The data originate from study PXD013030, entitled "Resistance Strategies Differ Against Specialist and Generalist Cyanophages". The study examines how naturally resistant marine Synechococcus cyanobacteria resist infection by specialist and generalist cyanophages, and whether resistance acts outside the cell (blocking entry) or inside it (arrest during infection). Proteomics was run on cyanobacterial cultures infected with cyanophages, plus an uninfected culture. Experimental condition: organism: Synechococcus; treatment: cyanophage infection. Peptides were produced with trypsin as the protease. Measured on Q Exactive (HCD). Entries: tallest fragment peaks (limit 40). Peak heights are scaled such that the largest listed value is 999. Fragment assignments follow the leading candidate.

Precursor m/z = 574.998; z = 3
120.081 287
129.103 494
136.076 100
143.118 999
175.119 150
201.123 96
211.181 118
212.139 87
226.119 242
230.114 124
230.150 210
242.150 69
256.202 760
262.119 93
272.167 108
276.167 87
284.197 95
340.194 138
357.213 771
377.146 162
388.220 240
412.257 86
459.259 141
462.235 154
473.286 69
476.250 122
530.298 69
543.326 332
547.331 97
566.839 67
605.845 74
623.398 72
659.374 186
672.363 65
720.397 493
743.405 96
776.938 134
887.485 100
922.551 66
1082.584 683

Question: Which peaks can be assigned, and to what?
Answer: y1 (175.119), y5 (543.326), y5^2 (272.167), y6 (672.363), y7 (743.405), y10 (1082.584), y11^2 (605.845), y14^2 (720.397), y15^2 (776.938), b2 (284.197), b4 (412.257), a1 (143.118), a2 (256.202), int TK-H2O (212.139), int GAT (230.114), int TK (230.150), int IGA (242.150)

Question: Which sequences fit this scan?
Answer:
  [Carbamidomethyl]-LIGATKPLEAEPGTIR 0.85

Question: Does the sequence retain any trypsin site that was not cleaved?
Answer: Missed sites: 0.

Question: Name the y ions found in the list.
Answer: y1, y5, y6, y7, y10, y11, y14 and y15.

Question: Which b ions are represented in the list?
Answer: b2 and b4.

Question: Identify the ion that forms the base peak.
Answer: That peak, m/z 143.118, is a1: the first residue (L), charge 1+, minus CO.